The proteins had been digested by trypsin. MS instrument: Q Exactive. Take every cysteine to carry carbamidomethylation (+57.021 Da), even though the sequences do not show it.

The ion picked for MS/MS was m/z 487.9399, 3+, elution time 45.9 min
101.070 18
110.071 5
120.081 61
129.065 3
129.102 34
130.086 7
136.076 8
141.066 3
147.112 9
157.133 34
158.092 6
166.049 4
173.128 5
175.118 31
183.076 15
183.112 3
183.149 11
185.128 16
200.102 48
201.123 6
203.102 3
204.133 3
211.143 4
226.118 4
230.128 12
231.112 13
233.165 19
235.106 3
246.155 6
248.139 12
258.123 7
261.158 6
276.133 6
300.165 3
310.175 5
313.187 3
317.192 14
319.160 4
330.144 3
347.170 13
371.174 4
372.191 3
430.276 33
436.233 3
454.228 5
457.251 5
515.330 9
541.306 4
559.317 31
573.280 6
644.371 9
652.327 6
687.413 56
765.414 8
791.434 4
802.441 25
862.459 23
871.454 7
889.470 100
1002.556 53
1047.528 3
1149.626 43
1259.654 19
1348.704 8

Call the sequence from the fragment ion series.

The precursor m/z of 487.9399 at charge 3+ translates to a neutral mass of 1460.798 Da.

Stepping through the y ions from the C-terminus, beginning from water plus a proton (19.018):
y1 175.118: +156.100 = R
y2 246.155: +71.037 = A
y3 317.192: +71.037 = A
y4 430.276: +113.084 = L/I
y5 559.317: +129.041 = E
y6 687.413: +128.096 = K
y7 802.441: +115.028 = D
y8 889.470: +87.029 = S
y9 1002.556: +113.086 = L/I
y10 1149.626: +147.070 = F
Difference between MH+ and the last y ion: 312.18 = an open gap

b series from the N-terminal end, starting value H+ (1.007):
b2 185.128: +184.121 = a mass that would fit A + L/I
b3 313.187: +128.059 = Q

From these steps alone: {184.121}QFLSDKELAAR. Leu and Ile weigh the same, so both are written L.

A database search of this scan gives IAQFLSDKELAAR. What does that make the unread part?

184.121: IA, 184.121 by calculation
Its calculated mass is 1460.799 Da, and the precursor gives 1460.798.

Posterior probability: 99%
Marked peaks:
175.118  y1
246.155  y2
317.192  y3
430.276  y4
559.317  y5
687.413  y6
802.441  y7
889.470  y8
1002.556  y9
1149.626  y10
185.128  b2
313.187  b3
158.092  y1-NH3
300.165  y3-NH3
541.306  y5-H2O
871.454  y8-H2O
436.233  y8-H2O²⁺
157.133  a2
173.128  LS-CO internal
183.112  LS-H2O internal
200.102  AQ internal
201.123  LS internal
233.165  FL-CO internal
248.139  QF-CO internal
261.158  FL internal
276.133  QF internal
347.170  AQF internal
101.070  imm Q
120.081  imm F